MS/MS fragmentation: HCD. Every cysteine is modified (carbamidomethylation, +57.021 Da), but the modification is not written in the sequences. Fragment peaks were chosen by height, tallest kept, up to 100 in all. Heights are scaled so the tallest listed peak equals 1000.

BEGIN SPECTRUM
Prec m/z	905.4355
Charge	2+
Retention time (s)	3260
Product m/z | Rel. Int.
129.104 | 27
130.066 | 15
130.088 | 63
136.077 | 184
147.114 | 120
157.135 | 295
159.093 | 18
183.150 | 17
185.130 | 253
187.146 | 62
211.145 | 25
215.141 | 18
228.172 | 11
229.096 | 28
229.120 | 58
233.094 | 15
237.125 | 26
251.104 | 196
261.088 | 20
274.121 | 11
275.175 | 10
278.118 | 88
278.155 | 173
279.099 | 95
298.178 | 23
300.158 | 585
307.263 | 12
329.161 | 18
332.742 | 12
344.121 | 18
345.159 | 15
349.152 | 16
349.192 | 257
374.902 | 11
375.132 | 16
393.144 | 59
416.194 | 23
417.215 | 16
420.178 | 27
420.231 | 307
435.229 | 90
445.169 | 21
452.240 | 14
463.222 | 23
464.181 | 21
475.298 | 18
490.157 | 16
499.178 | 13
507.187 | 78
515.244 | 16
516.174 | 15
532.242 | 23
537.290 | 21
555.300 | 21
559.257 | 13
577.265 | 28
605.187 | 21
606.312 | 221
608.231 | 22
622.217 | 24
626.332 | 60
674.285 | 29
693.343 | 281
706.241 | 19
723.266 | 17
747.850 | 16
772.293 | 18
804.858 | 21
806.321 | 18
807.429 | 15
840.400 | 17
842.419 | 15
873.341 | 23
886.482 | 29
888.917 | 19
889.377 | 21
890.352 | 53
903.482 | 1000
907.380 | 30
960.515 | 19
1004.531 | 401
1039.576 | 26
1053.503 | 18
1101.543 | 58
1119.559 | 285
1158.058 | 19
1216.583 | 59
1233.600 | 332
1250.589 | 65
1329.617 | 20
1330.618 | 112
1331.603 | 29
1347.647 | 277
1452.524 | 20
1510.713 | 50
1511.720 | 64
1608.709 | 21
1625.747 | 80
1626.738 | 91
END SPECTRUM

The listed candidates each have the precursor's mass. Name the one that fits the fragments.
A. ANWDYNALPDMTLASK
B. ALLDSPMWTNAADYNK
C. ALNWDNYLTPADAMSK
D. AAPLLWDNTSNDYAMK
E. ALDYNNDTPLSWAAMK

Answer: E (ALDYNNDTPLSWAAMK).

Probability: 99%
Explained peaks: y1-H2O at 129.104; y1-NH3 at 130.088; imm. Y at 136.077; y1 at 147.114; a2 at 157.135; imm. W at 159.093; int PL-CO at 183.150; b2 at 185.130; int PL at 211.145; int NN at 229.096; int LD at 229.120; int DY-CO at 251.104; int SW at 274.121; int YN at 278.118; y2 at 278.155; int DY at 279.099; int PLS at 298.178; b3 at 300.158; int WAA at 329.161; int NND at 344.121; int SWA at 345.159; y3 at 349.192; int DYN at 393.144; int SWAA at 416.194; y4 at 420.231; a4 at 435.229; int NNDT at 445.169; y8++ at 452.240; b4 at 463.222; int DYNN at 507.187; int PLSWA at 555.300; b5-H2O at 559.257; b5 at 577.265; y5 at 606.312; int PLSWAA at 626.332; b6-NH3 at 674.285; y6 at 693.343; y14-NH3++ at 804.858; b8-H2O at 889.377; b8-NH3 at 890.352; y8 at 903.482; b8 at 907.380; y9 at 1004.531; y10-H2O at 1101.543; y10 at 1119.559; y11-NH3 at 1216.583; y11 at 1233.600; y12-NH3 at 1330.618; y12 at 1347.647; y13 at 1510.713; y13 M+1 at 1511.720; y14-NH3 at 1608.709; y14 at 1625.747; y14 M+1 at 1626.738